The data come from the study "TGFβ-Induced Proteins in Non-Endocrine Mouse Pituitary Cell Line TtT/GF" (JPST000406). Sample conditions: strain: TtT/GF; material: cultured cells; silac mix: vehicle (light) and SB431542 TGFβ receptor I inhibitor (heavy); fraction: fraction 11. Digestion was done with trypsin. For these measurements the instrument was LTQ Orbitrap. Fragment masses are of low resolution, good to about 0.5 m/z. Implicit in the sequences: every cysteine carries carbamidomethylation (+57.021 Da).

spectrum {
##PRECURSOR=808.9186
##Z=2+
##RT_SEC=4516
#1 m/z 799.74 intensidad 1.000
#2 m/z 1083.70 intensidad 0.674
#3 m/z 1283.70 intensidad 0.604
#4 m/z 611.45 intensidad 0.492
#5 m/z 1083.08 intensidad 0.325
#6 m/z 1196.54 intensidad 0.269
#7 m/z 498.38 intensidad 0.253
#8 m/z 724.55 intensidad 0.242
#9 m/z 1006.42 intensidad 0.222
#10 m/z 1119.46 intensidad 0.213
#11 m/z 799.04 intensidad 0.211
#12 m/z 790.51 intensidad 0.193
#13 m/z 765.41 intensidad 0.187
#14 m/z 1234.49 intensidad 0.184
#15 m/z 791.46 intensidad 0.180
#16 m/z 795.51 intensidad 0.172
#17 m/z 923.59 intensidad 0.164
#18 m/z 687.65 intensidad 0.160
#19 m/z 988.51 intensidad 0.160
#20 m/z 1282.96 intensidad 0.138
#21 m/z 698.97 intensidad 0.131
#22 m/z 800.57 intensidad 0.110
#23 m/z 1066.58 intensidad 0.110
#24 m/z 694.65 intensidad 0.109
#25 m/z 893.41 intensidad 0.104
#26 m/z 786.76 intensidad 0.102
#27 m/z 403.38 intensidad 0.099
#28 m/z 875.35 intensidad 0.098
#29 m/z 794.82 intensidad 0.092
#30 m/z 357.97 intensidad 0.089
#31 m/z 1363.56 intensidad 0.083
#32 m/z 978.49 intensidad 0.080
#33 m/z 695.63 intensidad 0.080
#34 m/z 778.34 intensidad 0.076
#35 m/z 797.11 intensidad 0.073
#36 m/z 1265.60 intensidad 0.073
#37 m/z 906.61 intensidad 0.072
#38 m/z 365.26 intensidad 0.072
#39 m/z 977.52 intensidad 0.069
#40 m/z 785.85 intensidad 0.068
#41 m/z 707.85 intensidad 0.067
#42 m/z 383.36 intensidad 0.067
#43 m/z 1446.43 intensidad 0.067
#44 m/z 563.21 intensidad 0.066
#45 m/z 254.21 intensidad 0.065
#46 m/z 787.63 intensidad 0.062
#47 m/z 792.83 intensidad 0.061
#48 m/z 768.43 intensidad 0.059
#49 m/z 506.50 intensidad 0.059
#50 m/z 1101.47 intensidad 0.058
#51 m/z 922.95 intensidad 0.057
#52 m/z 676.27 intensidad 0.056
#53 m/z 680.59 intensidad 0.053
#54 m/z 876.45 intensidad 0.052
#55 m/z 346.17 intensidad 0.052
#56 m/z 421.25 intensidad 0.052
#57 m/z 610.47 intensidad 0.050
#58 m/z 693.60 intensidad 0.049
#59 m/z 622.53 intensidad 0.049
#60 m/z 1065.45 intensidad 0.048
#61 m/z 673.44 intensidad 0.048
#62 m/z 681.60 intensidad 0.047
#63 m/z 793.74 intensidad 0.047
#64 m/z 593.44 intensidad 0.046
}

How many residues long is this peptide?
Number of residues: 14.

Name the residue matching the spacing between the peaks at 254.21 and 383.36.
Spacing 129.15 -> glutamate (E), residue mass 129.04.

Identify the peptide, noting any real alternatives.
YGISLCQAILDETK(+6.02)
Confidence: very high, 99%

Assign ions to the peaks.
m/z 254.21: y2
m/z 383.36: y3
m/z 498.38: y4
m/z 611.45: y5
m/z 724.55: y6
m/z 795.51: y7
m/z 923.59: y8
m/z 1083.70: y9
m/z 1196.54: y10
m/z 1283.70: y11
m/z 698.97: y12++
m/z 421.25: b4
m/z 694.65: b6
m/z 893.41: b8
m/z 1006.42: b9
m/z 1119.46: b10
m/z 1234.49: b11
m/z 1363.56: b12
m/z 365.26: y3-H2O
m/z 593.44: y5-H2O
m/z 778.34: y7-NH3
m/z 906.61: y8-NH3
m/z 1065.45: y9-H2O
m/z 1066.58: y9-NH3
m/z 1265.60: y11-H2O
m/z 403.38: b4-H2O
m/z 676.27: b6-H2O
m/z 875.35: b8-H2O
m/z 988.51: b9-H2O
m/z 506.50: a5
m/z 978.49: a9
m/z 799.74: parent-H2O++

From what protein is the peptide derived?
Annexin A1 (Anxa1, P10107), residues 319 to 332.

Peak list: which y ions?
y2, y3, y4, y5, y6, y7, y8, y9, y10, y11 and y12.

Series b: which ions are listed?
b4, b6, b8, b9, b10, b11 and b12.